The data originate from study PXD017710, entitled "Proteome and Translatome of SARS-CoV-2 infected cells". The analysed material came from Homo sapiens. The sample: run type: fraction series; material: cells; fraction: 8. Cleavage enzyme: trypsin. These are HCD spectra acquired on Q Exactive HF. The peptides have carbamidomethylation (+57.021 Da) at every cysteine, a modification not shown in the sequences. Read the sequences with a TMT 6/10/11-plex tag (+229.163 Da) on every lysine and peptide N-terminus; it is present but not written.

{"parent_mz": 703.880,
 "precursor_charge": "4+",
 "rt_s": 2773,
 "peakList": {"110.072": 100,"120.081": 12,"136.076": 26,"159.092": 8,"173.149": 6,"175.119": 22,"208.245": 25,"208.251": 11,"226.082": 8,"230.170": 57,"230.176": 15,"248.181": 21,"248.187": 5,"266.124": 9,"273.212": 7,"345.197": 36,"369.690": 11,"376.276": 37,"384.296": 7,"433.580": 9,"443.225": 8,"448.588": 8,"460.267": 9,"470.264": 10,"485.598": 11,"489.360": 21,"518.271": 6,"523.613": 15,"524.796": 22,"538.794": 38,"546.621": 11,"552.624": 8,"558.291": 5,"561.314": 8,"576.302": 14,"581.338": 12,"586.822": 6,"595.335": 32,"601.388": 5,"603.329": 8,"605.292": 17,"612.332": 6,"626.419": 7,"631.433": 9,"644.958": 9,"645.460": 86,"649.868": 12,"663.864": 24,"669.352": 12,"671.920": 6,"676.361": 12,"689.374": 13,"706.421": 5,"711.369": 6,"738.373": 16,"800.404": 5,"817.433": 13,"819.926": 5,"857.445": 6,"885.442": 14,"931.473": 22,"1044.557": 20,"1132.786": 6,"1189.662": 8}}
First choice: DQRPVNHLHQNSLLNQQTWVR
Chance of being right: 99%
Lower-ranked matches: -
PTMs: only the fixed ones; Elemental formula: C119[13C]4H195N40[15N]O35; Theoretical neutral mass: 2811.4844 Da; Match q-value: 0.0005; Source protein: Rho GTPase-activating protein 21 (ARHGAP21, Q5T5U3); Protein positions: 648-668; Taxon: Homo sapiens; Observed mass: 2811.491 Da; Order not fixed by the main ion series: Q2-N6, W19-V20
Labelled peaks:
m/z 110.072: immonium H
m/z 230.170: whole tag
m/z 538.794: b7++
m/z 345.197: b1
m/z 595.335: b8++
m/z 663.864: b9++
m/z 175.119: y1
m/z 931.473: y7
m/z 1044.557: y8
m/z 523.613: b11+++
m/z 817.433: y6
m/z 689.374: y5
m/z 485.598: b10+++
m/z 470.264: b6++
m/z 266.124: int. HQ
m/z 460.267: y3
m/z 561.314: y4
m/z 1189.662: b8
m/z 552.624: b12+++
m/z 443.225: int. QNSL
m/z 159.092: immonium W
m/z 612.332: b3-NH3
m/z 586.822: b8-NH3++
m/z 819.926: b12-NH3++
m/z 800.404: y6-NH3